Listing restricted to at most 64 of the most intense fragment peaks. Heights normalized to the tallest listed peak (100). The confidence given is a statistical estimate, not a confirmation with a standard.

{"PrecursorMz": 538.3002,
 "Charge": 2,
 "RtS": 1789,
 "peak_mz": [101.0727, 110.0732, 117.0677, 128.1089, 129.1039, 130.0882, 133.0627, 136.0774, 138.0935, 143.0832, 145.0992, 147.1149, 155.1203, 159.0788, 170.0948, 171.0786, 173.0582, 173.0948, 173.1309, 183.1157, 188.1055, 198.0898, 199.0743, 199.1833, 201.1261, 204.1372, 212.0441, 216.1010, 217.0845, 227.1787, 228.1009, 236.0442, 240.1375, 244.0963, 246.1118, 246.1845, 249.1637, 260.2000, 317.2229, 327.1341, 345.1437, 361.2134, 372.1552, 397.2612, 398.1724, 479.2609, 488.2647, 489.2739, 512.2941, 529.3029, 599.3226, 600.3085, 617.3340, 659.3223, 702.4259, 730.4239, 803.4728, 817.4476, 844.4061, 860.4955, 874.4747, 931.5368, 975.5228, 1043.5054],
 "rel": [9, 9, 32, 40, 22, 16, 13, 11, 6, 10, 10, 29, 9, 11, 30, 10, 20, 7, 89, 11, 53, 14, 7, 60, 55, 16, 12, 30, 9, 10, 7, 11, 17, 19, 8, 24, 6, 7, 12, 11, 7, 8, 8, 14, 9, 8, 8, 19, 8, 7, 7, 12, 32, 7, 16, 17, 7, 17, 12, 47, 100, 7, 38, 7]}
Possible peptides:
1. (cam)-SAGTSAQVLGK | more likely than not, 80%
Labelled peaks:
147.1149 → y1
204.1372 → y2
317.2229 → y3
702.4259 → y7
803.4728 → y8
860.4955 → y9
931.5368 → y10
216.1010 → b2
129.1039 → y1-18
130.0882 → y1-17
198.0898 → b2-18
117.0677 → a1
188.1055 → a2
228.1009 → int(GTS-18)
246.1118 → int(GTS)
101.0727 → imm Q
Probably mixed in: VTGSIQQDVK (2+, m/z 537.79): b2 201.1261, y2 246.1845, y3 361.2134, y4 489.2739, y5 617.3340, y6 730.4239, y7 817.4476, y8 874.4747, y9 975.5228

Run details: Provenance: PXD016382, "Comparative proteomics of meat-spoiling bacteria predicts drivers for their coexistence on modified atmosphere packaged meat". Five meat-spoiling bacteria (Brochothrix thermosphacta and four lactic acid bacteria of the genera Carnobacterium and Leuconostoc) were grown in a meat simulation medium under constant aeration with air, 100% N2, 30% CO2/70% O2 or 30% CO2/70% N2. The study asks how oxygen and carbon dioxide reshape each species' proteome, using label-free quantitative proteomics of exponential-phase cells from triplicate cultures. Recorded for this sample: material: bacterial cells; medium: meat simulation medium; time: exponential growth phase. Enzyme: trypsin. Instrument: Q Exactive HF-X (fragmentation by HCD).